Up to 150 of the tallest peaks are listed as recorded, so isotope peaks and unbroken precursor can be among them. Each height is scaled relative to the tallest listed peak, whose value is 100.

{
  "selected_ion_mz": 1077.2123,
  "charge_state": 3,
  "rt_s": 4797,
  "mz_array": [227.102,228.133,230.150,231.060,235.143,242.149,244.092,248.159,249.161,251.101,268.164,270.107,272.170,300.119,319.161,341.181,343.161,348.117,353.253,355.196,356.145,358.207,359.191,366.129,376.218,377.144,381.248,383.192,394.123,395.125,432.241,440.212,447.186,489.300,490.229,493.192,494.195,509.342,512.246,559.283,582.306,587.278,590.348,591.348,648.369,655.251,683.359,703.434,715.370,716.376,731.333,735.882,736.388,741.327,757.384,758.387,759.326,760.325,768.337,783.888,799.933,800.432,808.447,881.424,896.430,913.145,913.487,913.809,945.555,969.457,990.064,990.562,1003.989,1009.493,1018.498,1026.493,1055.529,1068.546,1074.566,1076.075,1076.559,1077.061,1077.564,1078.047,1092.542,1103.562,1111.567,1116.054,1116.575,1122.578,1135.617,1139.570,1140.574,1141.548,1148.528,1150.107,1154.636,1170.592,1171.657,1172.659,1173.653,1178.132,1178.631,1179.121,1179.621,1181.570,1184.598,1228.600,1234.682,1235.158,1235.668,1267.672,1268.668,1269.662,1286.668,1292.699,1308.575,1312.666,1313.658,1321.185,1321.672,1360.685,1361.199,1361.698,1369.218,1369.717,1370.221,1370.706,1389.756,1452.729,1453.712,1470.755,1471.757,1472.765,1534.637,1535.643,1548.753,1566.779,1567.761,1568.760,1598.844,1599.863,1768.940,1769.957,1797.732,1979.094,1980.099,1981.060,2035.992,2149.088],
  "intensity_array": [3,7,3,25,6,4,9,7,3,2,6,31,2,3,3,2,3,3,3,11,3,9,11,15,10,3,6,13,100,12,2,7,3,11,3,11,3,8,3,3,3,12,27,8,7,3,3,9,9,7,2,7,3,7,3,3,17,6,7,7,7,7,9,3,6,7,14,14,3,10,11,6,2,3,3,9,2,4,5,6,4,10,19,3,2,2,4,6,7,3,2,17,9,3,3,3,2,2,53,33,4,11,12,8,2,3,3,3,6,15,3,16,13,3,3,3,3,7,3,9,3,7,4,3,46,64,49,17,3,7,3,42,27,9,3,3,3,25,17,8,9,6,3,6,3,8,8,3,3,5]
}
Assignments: 248.16 = y2 +TK, 376.22 = y3 +Q, 489.30 = y4 +L, 590.35 = y5 +T, 703.43 = y6 +I, 945.56 = y8 +EL, 1171.66 = y10 +PE, 1286.67 = y11 +D, 1470.76 = y13 +PS, 735.88 = y13²⁺, 1598.84 = y14 +K, 799.93 = y14²⁺, 1768.94 = y16 +GL, 1979.09 = y18 +PL, 990.06 = y18²⁺, 1178.13 = y21²⁺ +GFD[+57.0215], 1234.68 = y22²⁺ +L, 1369.22 = y25²⁺ +PGD, 231.06 = b2 +DD, 394.12 = b3 +Y, 493.19 = b4 +V, 230.15 = y2-H2O, 358.21 = y3-H2O, 359.19 = y3-NH3, 1154.64 = y10-NH3, 1360.69 = y25-NH3²⁺, 366.13 = a3, 227.10 = int PE, 242.15 = int LQ, 268.16 = int PLG, 270.11 = int D[+57.0215]P, 300.12 = int PSD, 343.16 = int GDLG, 356.15 = int PEE, 377.14 = int GFD[+57.0215], 381.25 = int PLGL, 383.19 = int D[+57.0215]PL, 440.21 = int D[+57.0215]PLG, 490.23 = int LGFD[+57.0215], 509.34 = int PLGLK, 587.28 = int PGDLGF, 655.25 = int PSDPEE, 683.36 = int PEELIT, 249.16 = y2 M+1, 395.13 = b3 M+1, 494.20 = b4 M+1, 591.35 = y5 M+1, 736.39 = y13²⁺ M+1, 800.43 = y14²⁺ M+1, 990.56 = y18²⁺ M+1, 1172.66 = y10 M+1, 1173.65 = y10 M+2, 1178.63 = y21²⁺ M+1, 1369.72 = y25²⁺ M+1, 1370.22 = y25²⁺ M+2, 1471.76 = y13 M+1, 1472.77 = y13 M+2, 1769.96 = y16 M+1, 1980.10 = y18 M+1
Possible peptides:
  DDYVPGDLGFD[+57.0215]PLGLKPSDPEELITLQTK (likely)
Neutral mass: 3228.615 Da

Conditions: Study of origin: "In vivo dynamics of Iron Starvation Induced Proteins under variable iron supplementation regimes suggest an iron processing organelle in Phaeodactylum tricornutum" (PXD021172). This one is from Phaeodactylum tricornutum. Sample conditions: material: cells. Peptides were generated by digestion with trypsin. Measurements were performed with Q Exactive Plus as the instrument.